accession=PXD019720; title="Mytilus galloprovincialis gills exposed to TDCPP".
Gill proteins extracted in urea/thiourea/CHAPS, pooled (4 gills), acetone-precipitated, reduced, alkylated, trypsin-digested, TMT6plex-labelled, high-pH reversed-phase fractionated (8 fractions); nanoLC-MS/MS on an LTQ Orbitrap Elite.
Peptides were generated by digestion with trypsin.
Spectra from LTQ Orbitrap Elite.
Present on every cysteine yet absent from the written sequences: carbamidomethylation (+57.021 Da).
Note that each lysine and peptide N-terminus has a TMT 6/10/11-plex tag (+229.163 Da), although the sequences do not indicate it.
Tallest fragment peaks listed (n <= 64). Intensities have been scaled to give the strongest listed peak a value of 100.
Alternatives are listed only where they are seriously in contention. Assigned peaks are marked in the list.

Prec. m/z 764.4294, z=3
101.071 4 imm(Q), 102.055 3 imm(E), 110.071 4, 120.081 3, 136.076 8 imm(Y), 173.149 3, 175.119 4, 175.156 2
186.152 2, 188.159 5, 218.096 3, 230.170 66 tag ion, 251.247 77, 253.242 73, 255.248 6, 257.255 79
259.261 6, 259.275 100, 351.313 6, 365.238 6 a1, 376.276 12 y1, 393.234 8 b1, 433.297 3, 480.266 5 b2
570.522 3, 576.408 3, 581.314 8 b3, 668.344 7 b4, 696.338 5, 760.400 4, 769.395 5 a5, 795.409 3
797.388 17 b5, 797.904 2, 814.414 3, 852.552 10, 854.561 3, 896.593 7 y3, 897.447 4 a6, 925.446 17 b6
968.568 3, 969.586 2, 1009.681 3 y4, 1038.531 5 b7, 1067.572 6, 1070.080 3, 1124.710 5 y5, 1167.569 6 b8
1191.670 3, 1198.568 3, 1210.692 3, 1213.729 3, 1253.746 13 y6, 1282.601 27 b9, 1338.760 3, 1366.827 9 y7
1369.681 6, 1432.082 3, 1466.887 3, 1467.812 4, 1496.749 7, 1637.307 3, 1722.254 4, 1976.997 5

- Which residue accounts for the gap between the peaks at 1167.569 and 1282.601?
  With a residue mass of 115.027, aspartate (D) matches the gap of 115.032.

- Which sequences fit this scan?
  {"YSTSEQLEDLYKK": "confident"}